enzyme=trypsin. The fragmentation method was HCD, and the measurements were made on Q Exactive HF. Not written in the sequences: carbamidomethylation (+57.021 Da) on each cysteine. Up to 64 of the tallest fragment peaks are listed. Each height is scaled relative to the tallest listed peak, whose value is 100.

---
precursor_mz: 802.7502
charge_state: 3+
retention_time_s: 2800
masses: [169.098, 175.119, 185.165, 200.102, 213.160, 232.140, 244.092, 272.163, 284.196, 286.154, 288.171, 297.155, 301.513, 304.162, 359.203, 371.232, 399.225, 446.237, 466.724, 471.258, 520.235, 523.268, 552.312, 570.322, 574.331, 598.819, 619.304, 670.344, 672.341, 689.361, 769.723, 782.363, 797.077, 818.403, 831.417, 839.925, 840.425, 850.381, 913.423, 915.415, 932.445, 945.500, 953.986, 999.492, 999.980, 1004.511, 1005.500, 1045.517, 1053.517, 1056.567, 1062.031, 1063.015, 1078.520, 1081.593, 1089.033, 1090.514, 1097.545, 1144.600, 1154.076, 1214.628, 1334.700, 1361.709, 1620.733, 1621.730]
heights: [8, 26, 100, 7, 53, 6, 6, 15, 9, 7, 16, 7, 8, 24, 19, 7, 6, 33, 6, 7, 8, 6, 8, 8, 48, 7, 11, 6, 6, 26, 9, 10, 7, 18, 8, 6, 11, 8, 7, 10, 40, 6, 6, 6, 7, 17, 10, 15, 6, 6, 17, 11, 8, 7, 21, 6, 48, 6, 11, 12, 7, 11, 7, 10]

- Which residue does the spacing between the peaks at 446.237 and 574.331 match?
  The gap is 128.094, which matches lysine (K), residue mass 128.095.

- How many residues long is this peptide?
  It contains 22 residues.

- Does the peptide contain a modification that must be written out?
  No.

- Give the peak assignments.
  m/z 175.12: y1
m/z 359.20: y3
m/z 446.24: y4
m/z 574.33: y5
m/z 689.36: y6
m/z 818.40: y7
m/z 932.45: y8
m/z 466.72: y8++
m/z 1045.52: y9
m/z 523.27: y9++
m/z 839.93: y15++
m/z 953.99: y17++
m/z 1004.51: y18++
m/z 1062.03: y19++
m/z 1097.55: y20++
m/z 1154.08: y21++
m/z 769.72: y21+++
m/z 213.16: b2
m/z 284.20: b3
m/z 399.23: b4
m/z 1056.57: b10
m/z 1214.63: b12
m/z 1361.71: b13
m/z 672.34: y6-NH3
m/z 915.42: y8-NH3
m/z 831.42: y15-NH3++
m/z 1053.52: y19-NH3++
m/z 1089.03: y20-NH3++
m/z 598.82: b12-H2O++
m/z 185.17: a2
m/z 371.23: a4
m/z 797.08: precursor-NH3+++
m/z 244.09: internal NE
m/z 840.43: y15++ isotope

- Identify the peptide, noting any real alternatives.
  VLADTLDRATGTFLNEDKSPSR - confident, 99%